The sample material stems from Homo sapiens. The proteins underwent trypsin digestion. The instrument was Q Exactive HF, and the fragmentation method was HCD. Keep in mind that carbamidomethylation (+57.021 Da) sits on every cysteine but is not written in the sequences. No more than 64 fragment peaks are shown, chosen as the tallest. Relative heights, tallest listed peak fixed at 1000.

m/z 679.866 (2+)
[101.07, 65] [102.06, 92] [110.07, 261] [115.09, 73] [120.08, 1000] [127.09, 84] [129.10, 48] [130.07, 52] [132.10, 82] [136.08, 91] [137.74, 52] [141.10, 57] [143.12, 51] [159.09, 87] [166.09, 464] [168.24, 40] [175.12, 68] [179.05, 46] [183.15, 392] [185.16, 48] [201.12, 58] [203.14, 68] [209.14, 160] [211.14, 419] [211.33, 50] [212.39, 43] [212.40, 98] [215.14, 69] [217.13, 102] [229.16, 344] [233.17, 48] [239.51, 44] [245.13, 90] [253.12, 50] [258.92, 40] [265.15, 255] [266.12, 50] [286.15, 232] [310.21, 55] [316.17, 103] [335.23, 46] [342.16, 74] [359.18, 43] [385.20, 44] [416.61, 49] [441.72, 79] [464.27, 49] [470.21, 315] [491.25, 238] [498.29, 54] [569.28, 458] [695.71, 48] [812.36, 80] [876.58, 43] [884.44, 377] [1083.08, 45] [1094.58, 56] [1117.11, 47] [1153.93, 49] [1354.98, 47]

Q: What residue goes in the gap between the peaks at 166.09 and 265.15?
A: The peaks are 99.06 apart, matching valine (V) with residue mass 99.07.

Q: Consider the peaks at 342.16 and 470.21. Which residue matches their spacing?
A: The interval measures 128.05 and matches glutamine (Q), residue mass 128.06.

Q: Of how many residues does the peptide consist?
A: 12 residues long.

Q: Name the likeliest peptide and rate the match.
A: GFHQVPFAPIVF
Conf.: very high, 99%

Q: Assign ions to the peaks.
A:
166.09  y1
265.15  y2
342.16  b3
470.21  b4
569.28  b5
884.44  b8
491.25  b9(2+)
1094.58  b10
183.15  int. PI-28
211.14  int. PI
217.13  int. PF-28
245.13  int. PF
266.12  int. HQ
310.21  int. PIV
316.17  int. PFA
101.07  Q immonium
110.07  H immonium
120.08  F immonium

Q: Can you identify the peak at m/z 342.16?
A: The peak at m/z 342.16 is the ion b3, which here means the first 3 residues (GFH), charge 1+.

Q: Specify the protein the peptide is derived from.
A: Glutamine--tRNA ligase (QARS1, P47897), residues 602 to 613.